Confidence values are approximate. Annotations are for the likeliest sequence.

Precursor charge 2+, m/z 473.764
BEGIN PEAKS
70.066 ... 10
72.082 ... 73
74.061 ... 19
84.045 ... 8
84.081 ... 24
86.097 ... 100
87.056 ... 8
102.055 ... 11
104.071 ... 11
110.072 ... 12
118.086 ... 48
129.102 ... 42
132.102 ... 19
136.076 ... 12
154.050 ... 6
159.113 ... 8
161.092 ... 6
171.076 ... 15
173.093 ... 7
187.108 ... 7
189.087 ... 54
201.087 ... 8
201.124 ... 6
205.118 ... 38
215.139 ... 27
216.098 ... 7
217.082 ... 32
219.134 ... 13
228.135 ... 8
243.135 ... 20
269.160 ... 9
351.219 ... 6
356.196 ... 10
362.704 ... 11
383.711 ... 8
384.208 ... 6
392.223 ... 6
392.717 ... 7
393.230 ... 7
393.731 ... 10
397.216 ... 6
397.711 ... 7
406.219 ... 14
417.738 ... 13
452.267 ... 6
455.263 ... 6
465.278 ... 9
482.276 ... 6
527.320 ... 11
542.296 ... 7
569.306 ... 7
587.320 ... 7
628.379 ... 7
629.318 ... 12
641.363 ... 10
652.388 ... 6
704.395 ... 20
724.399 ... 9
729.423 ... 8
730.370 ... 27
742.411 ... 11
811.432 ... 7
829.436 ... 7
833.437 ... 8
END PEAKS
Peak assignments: y1 +V at 118.086, y2 +S at 205.118, y7 at 704.395, y8 +E at 833.437, b2 +LE at 243.135, b5 +KGV at 527.320, b6 +N at 641.363, b7 +T at 742.411, b8 +S at 829.436, y2-H2O at 187.108, b7-H2O at 724.399, b7-H2O 2+ at 362.704, b8-H2O at 811.432, b8-H2O 2+ at 406.219, a2 at 215.139, int(TS-CO) at 161.092, int(TS-H2O) at 171.076, int(TS) at 189.087, int(NT) at 216.098, Imm-V at 72.082, Imm-T at 74.061, Imm-E-H2O at 84.045, Imm-K-NH3 at 84.081, Imm-L/I at 86.097, Imm-N at 87.056, Imm-E at 102.055
Call: LEKGVNTSV (confidence 95%)
Mods: none | Theoretical neutral mass: 945.5131 Da | Intensity explained: 59% | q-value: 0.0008 | From protein: Sperm-associated antigen 5 (SPAG5, Q96R06) | Location: 346-354 | Species: Homo sapiens | Observed mass: 945.513 Da | Order not fixed by the main ion series: K3-V5

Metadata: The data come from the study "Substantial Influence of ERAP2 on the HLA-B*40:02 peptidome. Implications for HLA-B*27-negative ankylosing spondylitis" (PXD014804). Sample from Homo sapiens. Recorded for this sample: strain: HMy2.C1R transfected with HLA-B*40:02; material: B lymphoblastoid cells; extract: HLA class I-bound peptides (W6/32 immunoaffinity, acid elution). Was there a digestion step? No, the peptides were measured without protease treatment. Setup: Q Exactive, HCD.